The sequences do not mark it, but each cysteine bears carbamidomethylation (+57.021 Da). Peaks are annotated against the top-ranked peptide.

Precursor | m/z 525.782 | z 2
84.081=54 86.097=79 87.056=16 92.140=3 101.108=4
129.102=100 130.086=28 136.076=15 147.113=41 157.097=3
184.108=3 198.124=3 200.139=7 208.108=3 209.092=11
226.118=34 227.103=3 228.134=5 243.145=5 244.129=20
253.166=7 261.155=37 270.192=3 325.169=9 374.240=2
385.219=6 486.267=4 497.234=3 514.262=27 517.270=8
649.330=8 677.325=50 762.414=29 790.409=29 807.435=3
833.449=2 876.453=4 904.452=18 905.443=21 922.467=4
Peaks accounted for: immonium K-NH3 84.081, immonium L/I 86.097, immonium N 87.056, immonium K 101.108, y1-H2O 129.102, y1-NH3 130.086, immonium Y 136.076, y1 147.113, internal-IN-CO 200.139, internal-IN 228.134, y2-H2O 243.145, y2-NH3 244.129, b2-NH3 253.166, y2 261.155, b2 270.192, y3 374.240, b3 385.219, a4 486.267, b4-NH3 497.234, b4 514.262, p-NH3++ 517.270, a5 649.330, b5 677.325, a6 762.414, b6 790.409, a7 876.453, b7 904.452
Peptide call: IRDEYINK
Conf.: near certain, 99%
Other candidates: none in contention
Chemical formula: C46H75N13O15; Calculated monoisotopic mass: 1049.5506 Da; Bond coverage: 6 of 7; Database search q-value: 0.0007; Residues the ladder does not order: I1-R2

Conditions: The sample: organism: SEM1b microbial consortium (Ruminiclostridium thermocellum, Coprothermobacter proteolyticus, Methanothermobacter thermautotrophicus and others); material: cells from culture; medium: spruce cellulose medium; time: 23 h. The digest was prepared with trypsin. Measured on Q Exactive (HCD).